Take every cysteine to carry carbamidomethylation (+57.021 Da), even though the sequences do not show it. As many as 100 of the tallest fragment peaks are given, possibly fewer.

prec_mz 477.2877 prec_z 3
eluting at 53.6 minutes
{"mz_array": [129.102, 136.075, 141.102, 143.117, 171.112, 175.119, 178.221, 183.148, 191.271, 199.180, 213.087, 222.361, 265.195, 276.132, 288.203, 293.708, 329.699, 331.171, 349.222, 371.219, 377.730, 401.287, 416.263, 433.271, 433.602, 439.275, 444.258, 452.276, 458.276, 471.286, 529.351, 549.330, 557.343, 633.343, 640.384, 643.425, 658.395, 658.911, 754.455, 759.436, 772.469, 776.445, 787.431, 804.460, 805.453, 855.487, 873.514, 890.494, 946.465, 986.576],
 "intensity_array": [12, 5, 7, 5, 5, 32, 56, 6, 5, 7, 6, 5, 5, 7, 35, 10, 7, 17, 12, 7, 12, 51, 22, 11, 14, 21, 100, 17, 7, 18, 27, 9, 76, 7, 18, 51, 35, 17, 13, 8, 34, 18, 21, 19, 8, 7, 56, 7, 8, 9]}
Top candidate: RSSLLTEK(gg)LLR, probability 0.99
Modifications: a diglycine remnant of ubiquitin on K8
Formula: C61H112N20O19
Monoisotopic mass: 1428.8413 Da
Precursor mass error: +0.0 ppm
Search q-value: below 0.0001
Source protein: E3 ubiquitin-protein ligase HUWE1 (HUWE1, Q7Z6Z7)
Protein positions: 3445-3455
Taxon: Homo sapiens
Measured neutral mass: 1428.841 Da
Stretches of unproven order: R1-S3
Matched peaks: 444.258: b4 | 557.343: b5 | 873.514: y6 | 643.425: y4 | 401.287: y3 | 288.203: y2 | 658.395: b6 | 772.469: y5 | 175.119: y1 | 416.263: a4 | 787.431: b7 | 640.384: b6-H2O | 471.286: p-H2O(3+) | 331.171: b3 | 754.455: y5-H2O | 377.730: y5-H2O(2+) | 759.436: a7 | 329.699: b6(2+)

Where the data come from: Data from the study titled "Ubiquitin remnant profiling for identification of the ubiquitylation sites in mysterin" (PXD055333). The material is from Homo sapiens. Experimental condition: strain: HEK293T; material: cells; genotype: mysterin RING finger and ATPase mutant (H4014N/K2426A/K2775A) overexpression; extract: K-ε-GG ubiquitin remnant peptide enrichment. Proteins were digested with trypsin. The fragmentation method was HCD, and the measurements were made on Orbitrap Fusion Lumos.